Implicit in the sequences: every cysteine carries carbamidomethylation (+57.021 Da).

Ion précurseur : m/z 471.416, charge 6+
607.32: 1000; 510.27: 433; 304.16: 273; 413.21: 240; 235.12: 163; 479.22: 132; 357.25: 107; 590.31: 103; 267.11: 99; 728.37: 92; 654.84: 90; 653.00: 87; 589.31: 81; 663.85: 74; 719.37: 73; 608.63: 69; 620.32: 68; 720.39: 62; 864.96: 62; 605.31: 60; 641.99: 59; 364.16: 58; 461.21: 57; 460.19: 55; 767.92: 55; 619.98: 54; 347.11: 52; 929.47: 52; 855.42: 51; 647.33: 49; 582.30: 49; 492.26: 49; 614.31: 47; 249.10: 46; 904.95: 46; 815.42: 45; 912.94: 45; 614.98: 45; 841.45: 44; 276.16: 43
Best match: NNGHLIEGDRPNRGEVVVFIPPHEK
Posterior probability: 0.90
Next best: none
Share of listed intensity explained: 64%; Backbone bonds with an ion: 6 of 24; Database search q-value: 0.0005; Source protein: Signal peptidase I (lepB, A0AAE7ART3); Position in protein: 76-100; Observed mass: 2822.452 Da
Matched peaks: y2+ 276.16, y3+ 413.21, y4+ 510.27, y5+ 607.32, y5++ 304.16, b17++ 929.47, b17+++ 619.98, b18+++ 653.00, y4-H2O+ 492.26, y5-H2O+ 589.31, PH internal 235.12, HE-H2O internal 249.10, HE internal 267.11, PHE internal 364.16, PPHE internal 461.21, b17+++ isotope 620.32

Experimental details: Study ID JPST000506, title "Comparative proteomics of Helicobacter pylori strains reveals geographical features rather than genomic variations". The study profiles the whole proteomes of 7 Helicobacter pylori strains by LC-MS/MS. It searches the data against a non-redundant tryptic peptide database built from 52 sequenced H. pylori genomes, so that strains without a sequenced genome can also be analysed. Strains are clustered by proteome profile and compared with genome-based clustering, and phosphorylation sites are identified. Sample details: organism: Helicobacter pylori. Proteins were proteolysed with trypsin.